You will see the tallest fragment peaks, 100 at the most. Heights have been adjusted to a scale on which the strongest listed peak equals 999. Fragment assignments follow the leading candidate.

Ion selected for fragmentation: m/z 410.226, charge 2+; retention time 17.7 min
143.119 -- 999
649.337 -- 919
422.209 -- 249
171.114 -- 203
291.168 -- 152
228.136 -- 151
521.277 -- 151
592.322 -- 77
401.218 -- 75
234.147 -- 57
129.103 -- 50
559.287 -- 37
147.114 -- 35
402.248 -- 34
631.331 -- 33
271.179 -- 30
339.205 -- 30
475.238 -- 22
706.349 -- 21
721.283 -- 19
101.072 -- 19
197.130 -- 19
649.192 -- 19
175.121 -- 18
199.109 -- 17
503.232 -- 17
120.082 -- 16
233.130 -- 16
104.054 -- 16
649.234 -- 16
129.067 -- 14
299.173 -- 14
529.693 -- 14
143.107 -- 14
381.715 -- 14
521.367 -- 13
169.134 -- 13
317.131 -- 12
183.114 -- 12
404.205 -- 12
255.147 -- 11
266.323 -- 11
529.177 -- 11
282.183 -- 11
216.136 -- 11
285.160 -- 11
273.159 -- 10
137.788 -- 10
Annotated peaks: 147.114 y1 | 234.147 y2 | 291.168 y3 | 422.209 y4 | 521.277 y5 | 592.322 y6 | 649.337 y7 | 381.715 y8 2+ | 171.114 b2 | 228.136 b3 | 299.173 b4 | 129.103 y1-H2O | 216.136 y2-H2O | 273.159 y3-H2O | 631.331 y7-H2O | 143.119 a2 | 271.179 a4 | 401.218 precursor-H2O 2+ | 101.072 GA-CO internal | 129.067 GA internal | 104.054 immonium M
Assignment: GLGAVMGSK 0.99
PTMs: none
Share of listed intensity explained: 88%
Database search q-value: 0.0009
Observed mass: 818.437 Da
Termini: one end was not made by the enzyme
Order not fixed by the main ion series: none

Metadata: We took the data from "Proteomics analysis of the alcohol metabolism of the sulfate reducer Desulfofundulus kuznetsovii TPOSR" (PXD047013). The sample comes from Desulfofundulus sp. TPOSR. Recorded for this sample: strain: TPOSR (DSM 110707); genome: GCF_011393055.1; material: cells; treatment: methanol (20 mM) as electron donor; time: mid-exponential phase. Digestion was done with trypsin. The spectra come from Orbitrap Exploris 480, and fragmentation was by HCD.